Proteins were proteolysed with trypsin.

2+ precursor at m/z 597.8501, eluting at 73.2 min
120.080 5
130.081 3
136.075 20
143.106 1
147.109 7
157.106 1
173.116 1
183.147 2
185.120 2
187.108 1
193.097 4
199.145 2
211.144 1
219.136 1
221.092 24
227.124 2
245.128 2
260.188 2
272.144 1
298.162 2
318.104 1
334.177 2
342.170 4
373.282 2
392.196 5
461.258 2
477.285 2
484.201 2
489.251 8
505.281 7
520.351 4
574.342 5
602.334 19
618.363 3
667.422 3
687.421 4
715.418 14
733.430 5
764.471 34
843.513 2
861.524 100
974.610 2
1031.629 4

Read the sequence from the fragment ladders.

At charge 2+, a precursor m/z of 597.8501 gives a neutral mass of 1193.686 Da.

Take water plus a proton (19.018) as the start and read the y series from the C-terminus:
y? 373.282: +354.264 = an unresolved gap
y? 520.351: +147.069 = F
y? 667.422: +147.071 = F
y? 764.471: +97.049 = P
y? 861.524: +97.053 = P
y? 974.610: +113.086 = L/I
y? 1031.629: +57.019 = G
Last y -> MH+ (whole peptide): 163.06 = Y

b ladder from the N-terminus, baseline proton = 1.007:
b2 221.092: +220.085 = perhaps G + Y (order unknown)
b3 334.177: +113.085 = L/I

Putting the steps together: YGLPPFF(354.264 Da). This is not a full sequence. Each L may be isoleucine.

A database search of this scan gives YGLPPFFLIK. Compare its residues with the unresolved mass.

Gap 354.264 -> LIK (354.263)
Its calculated mass is 1193.685 Da, and the precursor gives 1193.686.

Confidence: 99%
Peak annotations:
- 120.080: immonium F
- 136.075: immonium Y
- 193.097: a2
- 211.144: int LP
- 221.092: b2
- 245.128: int PF
- 334.177: b3
- 373.282: y3
- 392.196: int PFF
- 489.251: int PPFF
- 505.281: int PFFL
- 520.351: y4
- 602.334: int PPFFL
- 618.363: int PFFLI
- 667.422: y5
- 715.418: int PPFFLI
- 764.471: y6
- 861.524: y7
- 974.610: y8
- 1031.629: y9